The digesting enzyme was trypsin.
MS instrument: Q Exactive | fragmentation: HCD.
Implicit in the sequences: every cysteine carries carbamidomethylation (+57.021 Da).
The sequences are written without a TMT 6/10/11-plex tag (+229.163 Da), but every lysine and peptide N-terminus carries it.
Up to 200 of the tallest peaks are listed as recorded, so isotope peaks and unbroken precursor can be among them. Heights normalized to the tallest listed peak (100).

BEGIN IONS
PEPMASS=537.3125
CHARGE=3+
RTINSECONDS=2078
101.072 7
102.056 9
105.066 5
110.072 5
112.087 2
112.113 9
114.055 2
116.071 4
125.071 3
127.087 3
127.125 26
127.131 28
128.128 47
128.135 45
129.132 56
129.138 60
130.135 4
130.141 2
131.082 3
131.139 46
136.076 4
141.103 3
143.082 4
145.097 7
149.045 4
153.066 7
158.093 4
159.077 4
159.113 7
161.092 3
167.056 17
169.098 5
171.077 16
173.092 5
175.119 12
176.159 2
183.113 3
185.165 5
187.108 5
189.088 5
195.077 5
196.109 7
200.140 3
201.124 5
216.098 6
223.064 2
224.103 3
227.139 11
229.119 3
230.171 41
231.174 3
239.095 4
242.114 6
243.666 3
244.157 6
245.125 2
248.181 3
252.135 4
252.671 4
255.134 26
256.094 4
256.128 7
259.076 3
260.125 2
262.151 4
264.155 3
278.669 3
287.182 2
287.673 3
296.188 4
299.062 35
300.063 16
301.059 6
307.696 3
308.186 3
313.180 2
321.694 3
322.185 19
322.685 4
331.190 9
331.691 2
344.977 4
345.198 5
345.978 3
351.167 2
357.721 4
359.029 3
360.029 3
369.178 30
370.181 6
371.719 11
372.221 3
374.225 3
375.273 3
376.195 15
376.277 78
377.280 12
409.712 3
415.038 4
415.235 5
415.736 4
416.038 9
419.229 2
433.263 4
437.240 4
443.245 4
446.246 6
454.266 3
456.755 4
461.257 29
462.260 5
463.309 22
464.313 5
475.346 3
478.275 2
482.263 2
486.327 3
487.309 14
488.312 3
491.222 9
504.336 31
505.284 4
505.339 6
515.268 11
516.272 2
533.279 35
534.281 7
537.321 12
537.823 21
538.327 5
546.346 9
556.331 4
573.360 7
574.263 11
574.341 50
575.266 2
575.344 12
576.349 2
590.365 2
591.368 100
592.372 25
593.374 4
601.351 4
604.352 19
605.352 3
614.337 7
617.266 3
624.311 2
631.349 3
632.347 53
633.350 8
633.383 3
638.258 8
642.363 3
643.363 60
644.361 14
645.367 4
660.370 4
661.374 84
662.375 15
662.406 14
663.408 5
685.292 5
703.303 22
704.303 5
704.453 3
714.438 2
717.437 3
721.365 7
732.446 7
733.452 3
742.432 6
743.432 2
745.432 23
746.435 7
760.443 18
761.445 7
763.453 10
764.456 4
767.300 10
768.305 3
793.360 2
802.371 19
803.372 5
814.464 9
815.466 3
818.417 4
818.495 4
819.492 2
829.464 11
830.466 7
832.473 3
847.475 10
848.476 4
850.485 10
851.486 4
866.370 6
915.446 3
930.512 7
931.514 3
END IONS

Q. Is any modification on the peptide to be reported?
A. No, there is none to report.

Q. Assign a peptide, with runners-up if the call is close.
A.
1. SGSLSVSTASQK	0.99

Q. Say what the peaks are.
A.
ion	m/z
immonium Q	101.072
reporter	127.125
reporter	127.131
reporter	128.128
reporter	128.135
reporter	129.132
reporter	129.138
reporter	130.135
reporter	130.141
int(AS-CO)	131.082
reporter	131.139
int(TA-CO)	145.097
int(AS)	159.077
int(SV-CO)	159.113
int(ST-CO)	161.092
int(SV-H2O)	169.098
int(ST-H2O)	171.077
int(TA)	173.092
int(SL-H2O)	183.113
int(SV)	187.108
int(ST)	189.088
int(SL)	201.124
int(SQ)	216.098
cleaved tag	230.171
cleaved tag M+1	231.174
int(STA-H2O)	242.114
y2-NH3(2+)	244.157
y2(2+)	252.671
int(STA)	260.125
y3-H2O(2+)	287.182
y3-NH3(2+)	287.673
y3(2+)	296.188
b2	374.225
y1	376.277
y1 M+1	377.280
a3	433.263
b3-H2O	443.245
b3	461.257
b3 M+1	462.260
y2-H2O	486.327
y2-NH3	487.309
y2-NH3 M+1	488.312
y2	504.336
y2 M+1	505.339
a4	546.346
b4-H2O	556.331
y3-H2O	573.360
b4	574.341
b4 M+1	575.344
b4 M+2	576.349
y3	591.368
y3 M+1	592.372
y3 M+2	593.374
a5	633.383
b5-H2O	643.363
b5-H2O M+1	644.361
b5-H2O M+2	645.367
b5	661.374
b5 M+1	662.375
y4	662.406
y4 M+1	663.408
a6	732.446
a6 M+1	733.452
b6-H2O	742.432
b6-H2O M+1	743.432
b6	760.443
b6 M+1	761.445
y5	763.453
y5 M+1	764.456
b7-H2O	829.464
b7-H2O M+1	830.466
y6-H2O	832.473
b7	847.475
b7 M+1	848.476
y6	850.485
y6 M+1	851.486
b8-H2O	930.512
b8-H2O M+1	931.514

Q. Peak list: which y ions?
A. y1, y2, y3, y4, y5 and y6.

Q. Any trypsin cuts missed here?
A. No.